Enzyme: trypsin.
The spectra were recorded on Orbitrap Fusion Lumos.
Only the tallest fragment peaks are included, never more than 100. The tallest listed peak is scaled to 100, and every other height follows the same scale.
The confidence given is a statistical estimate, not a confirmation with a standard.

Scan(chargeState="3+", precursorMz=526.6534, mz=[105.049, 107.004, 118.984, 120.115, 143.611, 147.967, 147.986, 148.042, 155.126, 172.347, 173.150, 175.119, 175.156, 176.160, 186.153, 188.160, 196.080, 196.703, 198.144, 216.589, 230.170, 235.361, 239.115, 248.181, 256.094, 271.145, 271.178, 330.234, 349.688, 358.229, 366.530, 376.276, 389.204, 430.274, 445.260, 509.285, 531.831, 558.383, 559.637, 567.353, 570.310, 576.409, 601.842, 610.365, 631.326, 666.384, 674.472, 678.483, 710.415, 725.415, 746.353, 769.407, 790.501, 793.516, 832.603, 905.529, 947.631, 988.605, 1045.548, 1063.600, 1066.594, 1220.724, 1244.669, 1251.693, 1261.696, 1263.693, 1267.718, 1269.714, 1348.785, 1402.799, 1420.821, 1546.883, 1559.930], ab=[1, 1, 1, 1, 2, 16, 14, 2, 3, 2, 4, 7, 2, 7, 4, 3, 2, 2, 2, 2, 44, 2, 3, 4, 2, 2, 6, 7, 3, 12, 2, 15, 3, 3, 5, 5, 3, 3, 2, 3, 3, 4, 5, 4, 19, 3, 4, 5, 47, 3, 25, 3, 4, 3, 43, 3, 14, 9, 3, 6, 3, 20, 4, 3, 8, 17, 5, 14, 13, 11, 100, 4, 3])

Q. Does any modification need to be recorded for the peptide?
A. Yes. Modification(s): a TMT 6/10/11-plex tag on the N-terminus, a TMT 6/10/11-plex tag on K7 and a TMT 6/10/11-plex tag on K8.

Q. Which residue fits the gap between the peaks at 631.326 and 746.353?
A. A gap of 115.027 fits aspartate (D), residue mass 115.027.

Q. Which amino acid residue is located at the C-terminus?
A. K, that is, lysine.

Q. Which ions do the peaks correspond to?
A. [(230.17, "intact tag"), (330.23, "a1+"), (358.23, "b1+"), (376.28, "y1+"), (445.26, "b2+"), (531.83, "y5++"), (567.35, "y6++"), (601.84, "b7++"), (631.33, "b4+"), (746.35, "b5+"), (832.60, "y3+"), (947.63, "y4+"), (1220.72, "y7+")]

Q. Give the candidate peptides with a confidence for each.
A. {"(+229.16)-QSADDVK(+229.16)K(+229.16)": 0.99}

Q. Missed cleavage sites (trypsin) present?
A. No cut occurred after K7, so the count is 1.

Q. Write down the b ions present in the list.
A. b1, b2, b4, b5 and b7.

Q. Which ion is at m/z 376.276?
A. Assignment for m/z 376.276: y1+, i.e. the last residue (K), charge 1+.